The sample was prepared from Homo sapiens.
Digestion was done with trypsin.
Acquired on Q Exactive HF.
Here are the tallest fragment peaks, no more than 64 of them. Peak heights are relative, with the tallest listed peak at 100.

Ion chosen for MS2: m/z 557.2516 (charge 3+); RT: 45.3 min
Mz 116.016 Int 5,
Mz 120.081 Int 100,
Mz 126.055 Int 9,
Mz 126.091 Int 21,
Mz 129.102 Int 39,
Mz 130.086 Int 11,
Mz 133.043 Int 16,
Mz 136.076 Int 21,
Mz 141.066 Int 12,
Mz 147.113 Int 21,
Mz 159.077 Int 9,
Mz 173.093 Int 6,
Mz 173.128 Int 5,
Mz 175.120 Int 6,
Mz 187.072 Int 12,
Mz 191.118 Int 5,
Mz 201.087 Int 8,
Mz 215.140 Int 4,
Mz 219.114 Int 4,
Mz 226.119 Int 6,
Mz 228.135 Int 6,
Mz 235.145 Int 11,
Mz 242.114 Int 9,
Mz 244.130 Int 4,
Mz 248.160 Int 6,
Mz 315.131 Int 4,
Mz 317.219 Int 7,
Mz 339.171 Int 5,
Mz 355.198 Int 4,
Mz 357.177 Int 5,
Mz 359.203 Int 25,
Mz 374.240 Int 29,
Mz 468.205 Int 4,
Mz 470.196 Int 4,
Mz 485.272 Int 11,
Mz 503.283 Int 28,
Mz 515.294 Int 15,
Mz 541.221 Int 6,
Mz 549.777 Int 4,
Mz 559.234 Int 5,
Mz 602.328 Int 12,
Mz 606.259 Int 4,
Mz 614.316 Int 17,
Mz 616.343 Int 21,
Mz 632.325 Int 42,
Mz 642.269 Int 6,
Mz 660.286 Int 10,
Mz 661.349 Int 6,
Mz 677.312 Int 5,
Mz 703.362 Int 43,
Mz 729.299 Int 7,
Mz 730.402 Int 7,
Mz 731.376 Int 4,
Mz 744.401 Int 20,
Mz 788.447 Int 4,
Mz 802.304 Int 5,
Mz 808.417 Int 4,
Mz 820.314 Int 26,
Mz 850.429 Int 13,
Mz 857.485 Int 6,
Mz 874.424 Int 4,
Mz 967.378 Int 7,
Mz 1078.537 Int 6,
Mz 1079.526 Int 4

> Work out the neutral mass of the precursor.
1668.733 Da. Working: subtract the proton mass 1.00728 from the m/z, then multiply by 3.

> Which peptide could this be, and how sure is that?
ADDKETC(+57.02)FAEEGK(+42.01)K (prob. 90%)

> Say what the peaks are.
  147.11 y1
  317.22 y2
  374.24 y3
  503.28 y4
  632.33 y5
  703.36 y6
  850.43 y7
  187.07 b2
  559.23 b5
  660.29 b6
  820.31 b7
  967.38 b8
  129.10 y1-18
  130.09 y1-17
  485.27 y4-18
  614.32 y5-18
  541.22 b5-18
  642.27 b6-18
  802.30 b7-18
  159.08 a2
  173.09 AE-28 internal
  191.12 FA-28 internal
  201.09 AE internal
  219.11 FA internal
  228.14 GK(+42.01) internal
  244.13 DK internal
  357.18 EGK(+42.01) internal
  120.08 imm(F)
  126.09 imm(K(ac)-17)
  133.04 imm(C(cam))